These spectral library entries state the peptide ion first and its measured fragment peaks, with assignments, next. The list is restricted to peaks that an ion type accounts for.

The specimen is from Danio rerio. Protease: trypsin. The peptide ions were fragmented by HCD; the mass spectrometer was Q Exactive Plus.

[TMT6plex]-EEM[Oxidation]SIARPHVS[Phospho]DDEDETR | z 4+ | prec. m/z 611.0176
m=102.055 h=22 = immonium E
m=110.071 h=29 = immonium H
m=158.092 h=13 = y1-NH3
m=175.118 h=37 = y1
m=230.169 h=16 = whole tag
m=276.166 h=93 = y2
m=359.211 h=17 = b1
m=405.208 h=42 = y3
m=460.259 h=11 = a2
m=488.253 h=59 = b2
m=520.234 h=49 = y4
m=586.521 h=61 = parent-H3PO4++++
m=586.771 h=69 = parent-H3PO4++++ M+1
m=595.016 h=15 = parent-CH4SO++++
m=595.267 h=11 = parent-CH4SO++++ M+1
m=631.266 h=16 = y5-H2O
m=635.287 h=20 = b3
m=648.829 h=100 = b9++
m=649.275 h=41 = y5
m=658.323 h=17 = b4-CH4SO
m=722.319 h=27 = b4
m=754.836 h=67 = y13-H3PO4++
m=764.301 h=33 = y6
m=811.378 h=15 = y14-H3PO4++
m=854.894 h=18 = y15-H3PO4++
m=879.330 h=14 = y7
m=948.350 h=49 = y8-H3PO4
Probability correct: 0.99

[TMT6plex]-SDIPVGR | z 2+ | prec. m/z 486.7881
m=112.087 h=23 = immonium R-NH3
m=158.092 h=31 = y1-NH3
m=175.118 h=63 = y1
m=215.113 h=19 = y2-NH3
m=230.169 h=100 = whole tag
m=317.202 h=12 = b1
m=411.233 h=14 = y4-NH3
m=428.260 h=24 = y4
m=432.228 h=89 = b2
m=477.781 h=8 = parent-H2O++
m=541.344 h=70 = y5
m=545.311 h=84 = b3
m=642.364 h=7 = b4
m=656.370 h=8 = y6
m=741.426 h=24 = b5
Probability correct: 0.99

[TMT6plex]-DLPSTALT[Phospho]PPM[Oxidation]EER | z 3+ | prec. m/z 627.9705
m=175.118 h=37 = y1
m=230.169 h=17 = whole tag
m=304.160 h=26 = y2
m=307.150 h=10 = y5-CH4SO++
m=317.201 h=11 = a1
m=339.148 h=25 = y5++
m=345.196 h=27 = b1
m=355.675 h=47 = y6-CH4SO++
m=387.674 h=100 = y6++
m=429.193 h=18 = y7-H3PO4++
m=430.284 h=41 = a2
m=458.279 h=89 = b2
m=485.735 h=15 = y8-H3PO4++
m=595.304 h=36 = parent-H3PO4+++
m=613.291 h=66 = y5-CH4SO
m=624.352 h=27 = b4-H2O
m=642.363 h=33 = b4
m=677.289 h=54 = y5
m=710.343 h=62 = y6-CH4SO
m=715.414 h=9 = a5
m=725.400 h=53 = b5-H2O
m=743.410 h=60 = b5
m=774.341 h=54 = y6
m=786.451 h=14 = a6
m=796.437 h=16 = b6-H2O
m=814.447 h=88 = b6
m=857.377 h=40 = y7-H3PO4
m=927.532 h=13 = b7
m=970.461 h=12 = y8-H3PO4
m=1010.567 h=34 = b8-H3PO4
Probability correct: 0.90